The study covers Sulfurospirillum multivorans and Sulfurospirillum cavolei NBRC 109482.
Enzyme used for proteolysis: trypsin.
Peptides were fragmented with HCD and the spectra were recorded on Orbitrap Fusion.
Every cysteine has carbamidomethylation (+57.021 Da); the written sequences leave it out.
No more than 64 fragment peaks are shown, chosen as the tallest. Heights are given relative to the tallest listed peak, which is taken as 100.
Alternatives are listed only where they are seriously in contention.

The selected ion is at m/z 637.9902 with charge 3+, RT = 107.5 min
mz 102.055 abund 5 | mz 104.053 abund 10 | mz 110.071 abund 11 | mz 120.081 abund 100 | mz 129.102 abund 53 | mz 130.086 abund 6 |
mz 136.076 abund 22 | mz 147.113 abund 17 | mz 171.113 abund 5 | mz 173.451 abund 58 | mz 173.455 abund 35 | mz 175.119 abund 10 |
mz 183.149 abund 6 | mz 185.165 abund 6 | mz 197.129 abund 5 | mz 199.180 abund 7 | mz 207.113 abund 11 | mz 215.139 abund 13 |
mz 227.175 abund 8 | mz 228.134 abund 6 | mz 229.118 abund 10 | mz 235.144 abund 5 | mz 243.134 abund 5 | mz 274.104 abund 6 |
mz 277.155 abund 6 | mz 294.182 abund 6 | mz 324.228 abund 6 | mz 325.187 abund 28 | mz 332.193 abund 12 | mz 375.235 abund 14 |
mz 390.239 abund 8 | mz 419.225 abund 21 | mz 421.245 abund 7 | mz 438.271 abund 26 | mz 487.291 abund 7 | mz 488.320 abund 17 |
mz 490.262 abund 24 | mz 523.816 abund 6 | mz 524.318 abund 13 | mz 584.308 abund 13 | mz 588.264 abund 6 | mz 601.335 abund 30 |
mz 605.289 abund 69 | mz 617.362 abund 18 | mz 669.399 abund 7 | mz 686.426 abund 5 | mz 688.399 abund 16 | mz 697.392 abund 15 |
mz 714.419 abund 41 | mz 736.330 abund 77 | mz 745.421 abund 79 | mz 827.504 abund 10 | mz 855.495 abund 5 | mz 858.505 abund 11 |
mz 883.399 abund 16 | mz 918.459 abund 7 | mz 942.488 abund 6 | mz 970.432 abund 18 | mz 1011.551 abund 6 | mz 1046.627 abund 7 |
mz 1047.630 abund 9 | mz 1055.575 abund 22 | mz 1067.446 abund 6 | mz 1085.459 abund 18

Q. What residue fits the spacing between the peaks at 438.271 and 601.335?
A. Gap: 163.064 | Match: tyrosine (Y) | Residue mass: 163.063

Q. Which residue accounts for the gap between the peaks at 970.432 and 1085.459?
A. Delta = 115.027; match: aspartate (D) (residue mass 115.027).

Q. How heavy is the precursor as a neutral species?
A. 1910.949 Da, obtained as 3 × (m/z − 1.00728).

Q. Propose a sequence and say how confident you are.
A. NPIIYLIDSFMDASGQK
ID confidence: secure, 99%

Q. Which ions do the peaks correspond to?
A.
104.053  imm M
120.081  imm F
129.102  y1-H2O
130.086  y1-NH3
136.076  imm Y
147.113  y1
199.180  int II-CO
227.175  int II
229.118  int ID
274.104  int DAS
277.155  int IY
324.228  int PII
325.187  b3
332.193  y3
390.239  int IIY
419.225  y4
421.245  b4-NH3
438.271  b4
487.291  int PIIY
490.262  y5
584.308  b5-NH3
588.264  y6-NH3
601.335  b5
605.289  y6
686.426  a6
697.392  b6-NH3
714.419  b6
736.330  y7
827.504  b7
883.399  y8
970.432  y9
1011.551  b9-H2O
1067.446  y10-H2O
1085.459  y10
Probably mixed in: IKLNLTGDEAIGAEIVTR, charge 3, m/z 638.36; its peaks: y1 175.119, y3 375.235, y4 488.320, y5 617.362, y6 688.399, y7 745.421, b8 855.495, y8 858.505, b10 1055.575